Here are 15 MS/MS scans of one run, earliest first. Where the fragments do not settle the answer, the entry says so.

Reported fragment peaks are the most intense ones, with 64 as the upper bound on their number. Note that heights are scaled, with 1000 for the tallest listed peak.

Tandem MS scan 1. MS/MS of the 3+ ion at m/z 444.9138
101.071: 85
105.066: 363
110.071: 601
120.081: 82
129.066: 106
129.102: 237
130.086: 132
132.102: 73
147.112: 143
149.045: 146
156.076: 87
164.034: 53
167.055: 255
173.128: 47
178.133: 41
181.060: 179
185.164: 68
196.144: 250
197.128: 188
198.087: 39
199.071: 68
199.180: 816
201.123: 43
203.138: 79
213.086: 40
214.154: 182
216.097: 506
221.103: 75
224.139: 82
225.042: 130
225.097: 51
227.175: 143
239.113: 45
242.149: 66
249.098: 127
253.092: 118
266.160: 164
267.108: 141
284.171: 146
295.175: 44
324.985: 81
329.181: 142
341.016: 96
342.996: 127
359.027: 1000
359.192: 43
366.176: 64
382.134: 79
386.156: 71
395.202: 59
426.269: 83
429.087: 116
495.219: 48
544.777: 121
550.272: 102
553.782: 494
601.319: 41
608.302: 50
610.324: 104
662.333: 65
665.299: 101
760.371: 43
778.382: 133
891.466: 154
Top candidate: LISQLLDHEHK (near certain)
Modifications: none
Formula: C59H97N17O18
Backbone bonds with an ion: 8 of 10
Neutral mass: 1331.720 Da
Identified fragments:
101.071  immonium Q
110.071  immonium H
129.102  y1-H2O
130.086  y1-NH3
147.112  y1
199.180  a2
227.175  b2
266.160  y2-H2O
284.171  y2
329.181  internal ISQ
366.176  internal LDH
382.134  internal DHE
395.202  y3-H2O
495.219  internal LDHE
544.777  y9-H2O++
550.272  y4
553.782  y9++
601.319  y10-H2O++
610.324  y10++
665.299  y5
760.371  y6-H2O
778.382  y6
891.466  y7

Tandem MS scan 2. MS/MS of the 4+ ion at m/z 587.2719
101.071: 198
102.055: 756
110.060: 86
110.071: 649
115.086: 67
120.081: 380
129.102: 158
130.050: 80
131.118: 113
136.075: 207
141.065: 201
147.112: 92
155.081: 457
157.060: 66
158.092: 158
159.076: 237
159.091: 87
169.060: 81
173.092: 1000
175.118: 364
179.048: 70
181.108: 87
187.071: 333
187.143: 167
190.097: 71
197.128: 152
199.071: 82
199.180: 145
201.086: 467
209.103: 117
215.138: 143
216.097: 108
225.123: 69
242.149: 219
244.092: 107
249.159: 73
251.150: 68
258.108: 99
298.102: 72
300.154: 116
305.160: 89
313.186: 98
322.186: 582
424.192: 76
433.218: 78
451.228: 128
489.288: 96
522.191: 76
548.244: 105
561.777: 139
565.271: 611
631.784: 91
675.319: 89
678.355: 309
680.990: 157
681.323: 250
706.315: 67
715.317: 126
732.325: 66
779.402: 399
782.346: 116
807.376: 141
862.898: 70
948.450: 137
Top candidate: unknown
Neutral mass: 2345.058 Da

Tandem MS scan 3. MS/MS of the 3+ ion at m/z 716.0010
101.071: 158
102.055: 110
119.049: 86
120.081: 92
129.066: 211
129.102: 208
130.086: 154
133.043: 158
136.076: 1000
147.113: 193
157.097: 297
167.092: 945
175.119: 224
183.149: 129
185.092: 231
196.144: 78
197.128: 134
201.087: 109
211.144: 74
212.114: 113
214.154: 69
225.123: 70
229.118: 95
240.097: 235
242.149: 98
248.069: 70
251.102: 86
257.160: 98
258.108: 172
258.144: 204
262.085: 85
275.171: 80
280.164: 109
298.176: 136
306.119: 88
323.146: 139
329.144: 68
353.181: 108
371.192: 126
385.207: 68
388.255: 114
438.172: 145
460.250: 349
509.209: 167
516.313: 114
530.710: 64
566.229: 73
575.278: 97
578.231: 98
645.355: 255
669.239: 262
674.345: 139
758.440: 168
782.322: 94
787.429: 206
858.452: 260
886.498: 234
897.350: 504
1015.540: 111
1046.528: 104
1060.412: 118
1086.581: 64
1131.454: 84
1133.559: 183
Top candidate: H[Carbamidomethyl]QDAC[Carbamidomethyl]LDYAEQIEQLQK (likely); or [Carbamidomethyl]-HQDAC[Carbamidomethyl]LDYAEQIEQLQK (long shot)
Neutral mass: 2144.981 Da
Identified fragments, assuming the first:
101.071  immonium Q
102.055  immonium E
129.102  y1-H2O
130.086  y1-NH3
133.043  immonium C(cam)
136.076  immonium Y
147.113  y1
167.092  a1
201.087  internal AE
214.154  internal QI-CO
229.118  internal LD
240.097  internal EQ-H2O
242.149  internal QI
257.160  y2-H2O
258.108  internal EQ
258.144  y2-NH3
275.171  y2
306.119  b2-NH3
323.146  b2
329.144  internal AEQ
353.181  internal EQI-H2O
371.192  internal EQI
388.255  y3
438.172  b3
509.209  b4
516.313  y4
530.710  b8++
566.229  b9++
645.355  y5
669.239  b5
758.440  y6
782.322  b6
886.498  y7
897.350  b7
1015.540  y8
1060.412  b8
1086.581  y9
1131.454  b9

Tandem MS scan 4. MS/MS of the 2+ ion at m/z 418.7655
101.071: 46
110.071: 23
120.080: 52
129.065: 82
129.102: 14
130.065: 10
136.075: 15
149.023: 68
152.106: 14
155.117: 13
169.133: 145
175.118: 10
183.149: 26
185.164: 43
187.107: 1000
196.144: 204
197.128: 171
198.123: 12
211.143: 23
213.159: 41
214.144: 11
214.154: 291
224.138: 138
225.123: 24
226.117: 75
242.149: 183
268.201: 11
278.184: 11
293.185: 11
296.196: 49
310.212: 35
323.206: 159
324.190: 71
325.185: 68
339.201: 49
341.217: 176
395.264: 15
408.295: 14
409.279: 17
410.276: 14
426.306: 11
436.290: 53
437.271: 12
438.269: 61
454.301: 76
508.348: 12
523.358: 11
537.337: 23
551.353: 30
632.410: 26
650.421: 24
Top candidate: QIVLPVPA (near certain)
Modifications: none
Formula: C40H69N9O10
Backbone bonds with an ion: 5 of 7
Neutral mass: 835.516 Da
Identified fragments:
101.071  a1
169.133  internal PV-CO
183.149  internal LP-CO
185.164  internal IV-CO
187.107  y2
197.128  internal PV
211.143  internal LP
213.159  internal IV
214.154  a2
224.138  b2-H2O
225.123  b2-NH3
242.149  b2
310.212  internal VLP
323.206  b3-H2O
324.190  b3-NH3
341.217  b3
409.279  internal VLPV
426.306  a4
436.290  b4-H2O
437.271  b4-NH3
454.301  b4
523.358  a5
551.353  b5
632.410  b6-H2O
650.421  b6

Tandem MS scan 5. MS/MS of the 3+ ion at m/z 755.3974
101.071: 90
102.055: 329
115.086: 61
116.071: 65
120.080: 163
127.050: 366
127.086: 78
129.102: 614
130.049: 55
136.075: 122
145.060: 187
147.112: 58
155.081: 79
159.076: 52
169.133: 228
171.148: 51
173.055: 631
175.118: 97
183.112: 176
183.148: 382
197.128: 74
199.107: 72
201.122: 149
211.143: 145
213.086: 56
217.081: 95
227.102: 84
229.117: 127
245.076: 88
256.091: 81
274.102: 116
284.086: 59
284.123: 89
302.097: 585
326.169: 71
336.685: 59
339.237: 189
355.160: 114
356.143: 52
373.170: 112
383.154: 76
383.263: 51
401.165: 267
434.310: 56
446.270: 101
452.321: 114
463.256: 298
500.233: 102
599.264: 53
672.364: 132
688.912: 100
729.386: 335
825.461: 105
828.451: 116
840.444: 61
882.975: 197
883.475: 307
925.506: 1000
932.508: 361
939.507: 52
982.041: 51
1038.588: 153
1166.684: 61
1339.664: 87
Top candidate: GDEVVDTGDPIKIPVGPETLGR (likely)
Neutral mass: 2263.170 Da
Identified fragments:
102.055  immonium E
127.086  internal GP-CO
145.060  a2
155.081  internal GP
159.076  internal TG
169.133  internal PV-CO
173.055  b2
175.118  y1
183.148  internal PI-CO
197.128  internal PV
199.107  internal PE-CO
201.122  internal EV-CO
211.143  internal PI
213.086  internal DP
217.081  internal DT
227.102  internal PE
229.117  internal EV
245.076  internal DE
274.102  a3
284.086  b3-H2O
284.123  internal GPE
302.097  b3
326.169  internal DPI
336.685  y6++
339.237  internal PIK
373.170  a4
383.154  b4-H2O
401.165  b4
446.270  y4
452.321  internal PIKI
463.256  y9++
500.233  b5
672.364  y6
688.912  y13++
729.386  y7
825.461  y16++
828.451  y8
882.975  y17++
883.475  y17++ 13C
925.506  y9
932.508  y18++
982.041  y19++
1038.588  y10
1166.684  y11
1339.664  b13

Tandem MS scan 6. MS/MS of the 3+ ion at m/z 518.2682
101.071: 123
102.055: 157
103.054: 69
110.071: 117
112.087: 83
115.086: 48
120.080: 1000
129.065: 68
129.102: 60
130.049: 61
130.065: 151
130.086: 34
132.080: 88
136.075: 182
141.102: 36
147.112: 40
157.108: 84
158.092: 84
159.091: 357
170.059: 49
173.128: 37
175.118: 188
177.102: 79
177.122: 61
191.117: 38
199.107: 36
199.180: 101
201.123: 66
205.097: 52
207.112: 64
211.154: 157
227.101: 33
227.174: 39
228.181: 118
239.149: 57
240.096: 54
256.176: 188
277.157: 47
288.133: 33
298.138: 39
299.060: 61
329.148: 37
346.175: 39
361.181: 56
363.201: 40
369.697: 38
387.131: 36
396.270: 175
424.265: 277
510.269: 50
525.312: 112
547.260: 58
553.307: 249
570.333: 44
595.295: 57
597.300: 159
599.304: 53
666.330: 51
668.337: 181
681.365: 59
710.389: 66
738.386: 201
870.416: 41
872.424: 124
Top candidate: RVPAEQGFASFWR at M+2 (near certain)
Modifications: none
Formula: C72H103N21O18
Backbone bonds with an ion: 8 of 12
Neutral mass: 1551.783 Da (M+2 peak)
Identified fragments:
101.071  immonium Q
102.055  immonium E
112.087  immonium R-NH3
120.080  b2-NH3++
157.108  y1-H2O
158.092  y1-NH3
159.091  immonium W
175.118  y1
177.102  internal GF-CO
205.097  internal GF
228.181  a2
239.149  b2-NH3
256.176  b2
277.157  b5++
298.138  internal PAE
361.181  b7-NH3++
369.697  b7++
396.270  a4
424.265  b4
525.312  a5
553.307  b5
595.295  y4
666.330  y5
681.365  b6
710.389  a7
738.386  b7
870.416  y7

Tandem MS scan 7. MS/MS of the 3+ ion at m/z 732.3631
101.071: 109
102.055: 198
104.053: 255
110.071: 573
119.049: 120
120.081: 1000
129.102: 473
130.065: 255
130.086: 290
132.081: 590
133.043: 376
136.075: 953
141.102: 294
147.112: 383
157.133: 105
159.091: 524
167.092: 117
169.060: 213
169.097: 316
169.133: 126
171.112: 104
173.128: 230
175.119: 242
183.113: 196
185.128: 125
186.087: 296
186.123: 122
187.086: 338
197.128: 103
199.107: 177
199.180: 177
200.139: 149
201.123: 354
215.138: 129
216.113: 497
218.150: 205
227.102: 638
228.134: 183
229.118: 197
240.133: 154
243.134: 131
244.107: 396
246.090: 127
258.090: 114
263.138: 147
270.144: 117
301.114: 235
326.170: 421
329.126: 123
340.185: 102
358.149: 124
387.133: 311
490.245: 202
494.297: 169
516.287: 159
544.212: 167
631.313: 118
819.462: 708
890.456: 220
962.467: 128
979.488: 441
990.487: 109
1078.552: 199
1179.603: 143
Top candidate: GWNADIINMTVC[Carbamidomethyl]PEVYLAK at M+1 (near certain)
Modifications: carbamidomethylation on C12
Formula: C98H152N24O29S2
Backbone bonds with an ion: 10 of 18
Neutral mass: 2194.067 Da (M+1 peak)
Identified fragments:
102.055  immonium E
104.053  immonium M
129.102  y1-H2O
130.086  y1-NH3
133.043  immonium C(cam)
136.075  immonium Y
147.112  y1
159.091  immonium W
200.139  y2-H2O
201.123  y2-NH3
216.113  a2
218.150  y2
244.107  b2
301.114  internal NAD
326.170  internal PEV
358.149  b3
387.133  internal C[Carbamidomethyl]PE
490.245  y8++
494.297  y4
544.212  b5
819.462  y7
962.467  y8-NH3
979.488  y8
1078.552  y9
1179.603  y10

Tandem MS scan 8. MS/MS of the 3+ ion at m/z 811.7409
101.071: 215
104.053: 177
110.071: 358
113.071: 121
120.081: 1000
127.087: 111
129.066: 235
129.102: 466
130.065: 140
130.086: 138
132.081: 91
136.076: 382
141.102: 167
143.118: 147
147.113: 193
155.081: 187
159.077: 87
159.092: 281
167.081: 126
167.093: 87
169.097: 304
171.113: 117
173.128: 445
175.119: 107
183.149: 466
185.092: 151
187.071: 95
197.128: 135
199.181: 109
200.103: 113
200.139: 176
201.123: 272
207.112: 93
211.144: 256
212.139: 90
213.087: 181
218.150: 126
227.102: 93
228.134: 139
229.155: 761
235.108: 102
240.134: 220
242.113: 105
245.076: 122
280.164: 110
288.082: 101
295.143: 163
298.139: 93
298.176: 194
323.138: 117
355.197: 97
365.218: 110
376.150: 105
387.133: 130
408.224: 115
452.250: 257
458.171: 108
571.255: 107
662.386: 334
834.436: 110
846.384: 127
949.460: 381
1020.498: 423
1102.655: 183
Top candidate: GAAPLSTAWLGMGSLAN[Deamidated]GDPISFAK (very likely)
Modifications: deamidation on N17
Formula: C109H169N27O34S
Backbone bonds with an ion: 10 of 24
Neutral mass: 2432.201 Da
Identified fragments:
101.071  a2
104.053  immonium M
120.081  immonium F
129.066  b2
129.102  y1-H2O
130.086  y1-NH3
147.113  y1
159.092  immonium W
200.103  b3
200.139  y2-H2O
201.123  y2-NH3
218.150  y2
240.134  internal AAP
280.164  internal PLS-H2O
288.082  internal N[Deamidated]GD
298.176  internal PLS
365.218  y3
452.250  y4
662.386  y6
834.436  y8
949.460  y9
1020.498  y10

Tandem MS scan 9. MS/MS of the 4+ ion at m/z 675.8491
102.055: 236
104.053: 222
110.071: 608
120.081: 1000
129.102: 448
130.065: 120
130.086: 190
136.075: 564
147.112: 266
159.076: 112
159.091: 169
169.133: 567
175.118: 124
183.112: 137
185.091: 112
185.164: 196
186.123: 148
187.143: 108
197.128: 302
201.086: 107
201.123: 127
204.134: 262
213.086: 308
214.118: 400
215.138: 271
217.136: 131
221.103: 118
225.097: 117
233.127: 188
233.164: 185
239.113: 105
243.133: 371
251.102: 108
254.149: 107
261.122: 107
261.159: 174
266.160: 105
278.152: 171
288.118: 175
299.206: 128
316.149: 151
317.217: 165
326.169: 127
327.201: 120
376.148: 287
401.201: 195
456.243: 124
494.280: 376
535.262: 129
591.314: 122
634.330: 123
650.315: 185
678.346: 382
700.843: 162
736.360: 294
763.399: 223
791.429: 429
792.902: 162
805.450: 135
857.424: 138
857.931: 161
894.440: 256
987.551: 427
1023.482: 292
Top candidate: KHTLPDLPYDYGALEPVLSAEIMK (very likely)
Modifications: none
Formula: C124H194N28O37S
Backbone bonds with an ion: 11 of 23
Neutral mass: 2699.367 Da
Identified fragments:
102.055  immonium E
104.053  immonium M
110.071  immonium H
129.102  y1-H2O
130.086  y1-NH3
136.075  immonium Y
147.112  y1
261.122  y2-NH3
266.160  b2
278.152  y2
288.118  internal SAE
326.169  internal LPD
376.148  internal PYD
401.201  internal LSAE
494.280  y9++
591.314  y5
678.346  y6
700.843  b12++
736.360  b13++
791.429  y7
792.902  b14++
805.450  b7
857.424  b15++
857.931  b15++ 13C
987.551  y9

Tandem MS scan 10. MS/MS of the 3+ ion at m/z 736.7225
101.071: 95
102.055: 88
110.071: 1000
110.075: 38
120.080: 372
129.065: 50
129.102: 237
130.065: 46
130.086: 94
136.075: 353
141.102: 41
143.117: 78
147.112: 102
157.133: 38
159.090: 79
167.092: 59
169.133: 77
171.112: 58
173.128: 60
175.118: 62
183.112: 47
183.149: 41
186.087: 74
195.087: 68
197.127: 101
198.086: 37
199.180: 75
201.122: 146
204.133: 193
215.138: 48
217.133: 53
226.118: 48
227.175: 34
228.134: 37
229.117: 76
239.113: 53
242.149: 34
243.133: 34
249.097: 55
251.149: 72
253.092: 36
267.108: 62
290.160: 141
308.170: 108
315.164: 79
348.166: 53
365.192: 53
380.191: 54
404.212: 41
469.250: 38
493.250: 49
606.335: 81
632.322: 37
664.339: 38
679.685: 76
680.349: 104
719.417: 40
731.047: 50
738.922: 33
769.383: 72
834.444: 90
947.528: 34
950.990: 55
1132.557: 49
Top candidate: GLHGQLLDLQSYLHEVAEGK at M+1 (near certain)
Modifications: none
Formula: C98H155N27O31
Backbone bonds with an ion: 15 of 19
Neutral mass: 2207.146 Da (M+1 peak)
Identified fragments:
101.071  immonium Q
102.055  immonium E
110.071  immonium H
129.102  y1-H2O
130.086  y1-NH3
136.075  immonium Y
143.117  a2
147.112  y1
167.092  y3++
171.112  b2
186.087  internal GQ
195.087  internal HG
199.180  internal LL-CO
201.122  internal LD-CO
204.133  y2
227.175  internal LL
229.117  internal LD
239.113  internal HE-CO
242.149  internal QL
249.097  internal HE-H2O
251.149  internal LH
267.108  internal HE
290.160  b3-H2O
308.170  b3
315.164  y3-H2O
365.192  b4
380.191  internal LHE
404.212  y4
493.250  b5
606.335  b6
632.322  y6
679.685  y18+++
719.417  b7
769.383  y7
834.444  b8
947.528  b9
1132.557  y10

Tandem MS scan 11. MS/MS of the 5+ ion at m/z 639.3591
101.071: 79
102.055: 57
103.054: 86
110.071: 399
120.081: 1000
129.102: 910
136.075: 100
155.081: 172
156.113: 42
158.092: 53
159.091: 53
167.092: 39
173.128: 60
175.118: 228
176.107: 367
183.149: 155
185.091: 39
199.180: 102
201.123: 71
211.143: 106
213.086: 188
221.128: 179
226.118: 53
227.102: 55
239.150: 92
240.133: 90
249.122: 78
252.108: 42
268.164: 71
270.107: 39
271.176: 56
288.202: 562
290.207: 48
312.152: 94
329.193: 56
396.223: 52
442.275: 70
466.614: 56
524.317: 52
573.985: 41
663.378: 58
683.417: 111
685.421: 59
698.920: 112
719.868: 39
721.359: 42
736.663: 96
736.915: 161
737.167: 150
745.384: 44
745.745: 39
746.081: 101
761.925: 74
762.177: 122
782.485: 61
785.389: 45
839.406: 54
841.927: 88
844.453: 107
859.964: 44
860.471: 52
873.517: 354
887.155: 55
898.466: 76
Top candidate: FTGVKPDVIGEGTHMLIPGIQKPIIFDIR at M+1 (very likely)
Modifications: none
Formula: C148H239N37O39S
Backbone bonds with an ion: 13 of 28
Neutral mass: 3191.759 Da (M+1 peak)
Identified fragments:
101.071  immonium Q
102.055  immonium E
110.071  immonium H
120.081  immonium F
155.081  internal PG
158.092  y1-NH3
175.118  y1
183.149  internal IP-CO
185.091  internal PD-CO
211.143  internal IP
213.086  internal PD
221.128  a2
249.122  b2
268.164  internal IPG
271.176  y2-NH3
288.202  y2
312.152  internal PDV
396.223  internal PGIQ
524.317  internal PGIQK
663.378  y5
698.920  y12++
719.868  b14++
745.384  b7
745.745  y20+++
746.081  y20+++ 13C
785.389  b15++
841.927  b16++
844.453  b8
873.517  y7
887.155  y24+++
898.466  b17++

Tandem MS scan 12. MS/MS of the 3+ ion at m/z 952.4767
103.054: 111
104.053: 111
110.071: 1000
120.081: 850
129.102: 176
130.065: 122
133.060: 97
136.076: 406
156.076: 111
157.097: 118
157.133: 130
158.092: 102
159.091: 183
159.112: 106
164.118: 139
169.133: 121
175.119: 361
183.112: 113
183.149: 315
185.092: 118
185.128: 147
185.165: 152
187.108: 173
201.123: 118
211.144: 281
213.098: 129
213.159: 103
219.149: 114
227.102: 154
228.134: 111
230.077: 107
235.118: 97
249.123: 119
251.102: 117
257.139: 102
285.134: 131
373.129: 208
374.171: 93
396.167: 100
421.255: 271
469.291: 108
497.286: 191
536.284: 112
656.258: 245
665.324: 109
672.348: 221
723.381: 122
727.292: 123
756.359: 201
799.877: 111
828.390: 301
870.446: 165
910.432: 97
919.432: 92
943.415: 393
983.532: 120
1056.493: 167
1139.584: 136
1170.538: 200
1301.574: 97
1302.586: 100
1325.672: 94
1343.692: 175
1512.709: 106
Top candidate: VIFHPEFLSSVSPLMNLDYEDFVR at M+1 (near certain)
Modifications: none
Formula: C133H196N30O38S
Backbone bonds with an ion: 16 of 23
Neutral mass: 2854.408 Da (M+1 peak)
Identified fragments:
104.053  immonium M
110.071  immonium H
120.081  immonium F
136.076  immonium Y
157.097  internal SP-CO
158.092  y1-NH3
159.112  internal SV-CO
175.119  y1
183.112  internal LS-H2O
183.149  internal PL-CO
185.092  internal SP
185.165  a2
187.108  internal SV
201.123  internal LS
211.144  internal PL
213.159  b2
227.102  internal PE
228.134  internal NL
235.118  internal HP
257.139  internal FH-CO
285.134  internal FH
374.171  internal PEF
421.255  y3
469.291  a4
497.286  b4
536.284  y4
665.324  y5
672.348  b12++
723.381  b6
756.359  y12++
799.877  y13++
828.390  y6
870.446  b7
943.415  y7
983.532  b8
1056.493  y8
1139.584  b10-H2O
1170.538  y9
1301.574  y10
1302.586  y10 13C
1325.672  b12-H2O
1343.692  b12

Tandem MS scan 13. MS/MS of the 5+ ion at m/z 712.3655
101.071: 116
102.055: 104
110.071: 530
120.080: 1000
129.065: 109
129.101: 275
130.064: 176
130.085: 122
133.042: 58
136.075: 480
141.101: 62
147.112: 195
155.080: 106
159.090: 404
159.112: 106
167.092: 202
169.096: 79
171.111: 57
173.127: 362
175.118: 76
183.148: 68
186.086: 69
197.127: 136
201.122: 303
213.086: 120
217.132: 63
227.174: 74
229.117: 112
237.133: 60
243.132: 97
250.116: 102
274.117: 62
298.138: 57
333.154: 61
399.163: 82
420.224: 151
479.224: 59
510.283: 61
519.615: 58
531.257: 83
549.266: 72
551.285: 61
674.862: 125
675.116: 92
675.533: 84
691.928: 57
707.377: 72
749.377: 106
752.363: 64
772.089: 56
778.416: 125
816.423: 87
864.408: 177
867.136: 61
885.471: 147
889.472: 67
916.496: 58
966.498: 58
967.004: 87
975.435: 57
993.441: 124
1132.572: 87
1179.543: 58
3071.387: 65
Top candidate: TVVHTQHLKPDWLVNYFGQLSVEDSLEC[Carbamidomethyl]LK at M+2 (very likely)
Modifications: carbamidomethylation on C28
Formula: C161H247N41O48S
Backbone bonds with an ion: 12 of 29
Neutral mass: 3556.791 Da (M+2 peak)
Identified fragments:
101.071  immonium Q
102.055  immonium E
110.071  immonium H
120.080  immonium F
129.101  y1-H2O
130.085  y1-NH3
133.042  immonium C(cam)
136.075  immonium Y
147.112  y1
159.090  immonium W
173.127  a2
186.086  internal GQ
201.122  b2
213.086  internal PD
229.117  internal VE
237.133  internal VH
243.132  internal LE
274.117  internal C[Carbamidomethyl]L
333.154  internal FGQ
399.163  internal PDW
420.224  y3
531.257  y4-H2O
549.266  y4
749.377  y6
778.416  b13++
864.408  y7
916.496  b8
966.498  b16++
967.004  b16++ 13C
975.435  y8-H2O
993.441  y8
1132.572  b19++
1179.543  y10

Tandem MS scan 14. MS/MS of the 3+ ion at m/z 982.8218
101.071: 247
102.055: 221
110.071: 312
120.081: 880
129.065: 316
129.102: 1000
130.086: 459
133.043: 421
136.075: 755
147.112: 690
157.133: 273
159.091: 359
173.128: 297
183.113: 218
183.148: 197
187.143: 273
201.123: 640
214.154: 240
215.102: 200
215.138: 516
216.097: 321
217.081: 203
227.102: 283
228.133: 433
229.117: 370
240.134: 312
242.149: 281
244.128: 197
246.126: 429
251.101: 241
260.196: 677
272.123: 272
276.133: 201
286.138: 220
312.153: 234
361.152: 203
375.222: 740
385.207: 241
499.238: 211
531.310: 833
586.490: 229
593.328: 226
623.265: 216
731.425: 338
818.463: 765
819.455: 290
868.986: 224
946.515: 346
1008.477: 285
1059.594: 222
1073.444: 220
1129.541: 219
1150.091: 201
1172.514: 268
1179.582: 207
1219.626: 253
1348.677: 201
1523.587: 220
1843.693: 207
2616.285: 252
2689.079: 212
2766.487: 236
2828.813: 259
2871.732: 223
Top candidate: KTDYDYEGTVQLALEC[Carbamidomethyl]LQSSLGVDLK at M+1 (near certain)
Modifications: carbamidomethylation on C16
Formula: C128H205N31O46S
Backbone bonds with an ion: 13 of 25
Neutral mass: 2945.444 Da (M+1 peak)
Identified fragments:
101.071  immonium Q
102.055  immonium E
129.102  y1-H2O
130.086  y1-NH3
133.043  immonium C(cam)
136.075  immonium Y
147.112  y1
260.196  y2
272.123  internal GVD
375.222  y3
385.207  internal LGVD
531.310  y5
623.265  b5
731.425  y7
818.463  y8
946.515  y9
1059.594  y10
1073.444  b9
1172.514  b10
1219.626  y11
1348.677  y12

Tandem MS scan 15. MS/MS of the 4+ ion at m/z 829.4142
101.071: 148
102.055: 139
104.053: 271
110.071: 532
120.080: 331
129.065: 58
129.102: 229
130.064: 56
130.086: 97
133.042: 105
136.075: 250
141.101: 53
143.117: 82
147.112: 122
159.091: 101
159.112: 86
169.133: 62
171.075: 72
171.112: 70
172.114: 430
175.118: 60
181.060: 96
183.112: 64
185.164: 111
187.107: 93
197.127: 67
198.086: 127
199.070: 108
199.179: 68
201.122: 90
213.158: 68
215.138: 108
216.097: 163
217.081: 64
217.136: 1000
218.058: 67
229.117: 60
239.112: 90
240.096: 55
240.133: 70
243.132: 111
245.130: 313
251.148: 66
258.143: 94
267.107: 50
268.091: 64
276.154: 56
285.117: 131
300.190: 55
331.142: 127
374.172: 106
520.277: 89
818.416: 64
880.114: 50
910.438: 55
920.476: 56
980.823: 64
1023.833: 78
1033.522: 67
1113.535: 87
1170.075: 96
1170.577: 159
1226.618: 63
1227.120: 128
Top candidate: MLESSQSVILC[Carbamidomethyl]GLETHVC[Carbamidomethyl]VLHTALDMLEK at M+1 (very likely)
Modifications: carbamidomethylation on C11 and carbamidomethylation on C18
Formula: C141H237N37O46S4
Backbone bonds with an ion: 11 of 28
Neutral mass: 3313.628 Da (M+1 peak)
Identified fragments:
101.071  immonium Q
102.055  immonium E
104.053  immonium M
110.071  immonium H
129.102  y1-H2O
130.086  y1-NH3
133.042  immonium C(cam)
147.112  y1
217.136  a2
245.130  b2
258.143  y2-H2O
276.154  y2
300.190  internal SVI
331.142  internal LC[Carbamidomethyl]G
374.172  b3
520.277  y4
880.114  y23+++
920.476  y8
980.823  y26+++
1023.833  y27+++
1033.522  y18++
1113.535  y19++
1170.075  y20++
1170.577  y20++ 13C
1226.618  y21++
1227.120  y21++ 13C

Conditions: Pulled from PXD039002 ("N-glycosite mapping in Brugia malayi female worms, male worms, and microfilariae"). Derived from Brugia malayi. Digestion enzyme: trypsin. Fragmentation was carried out by HCD, with Q Exactive as the instrument.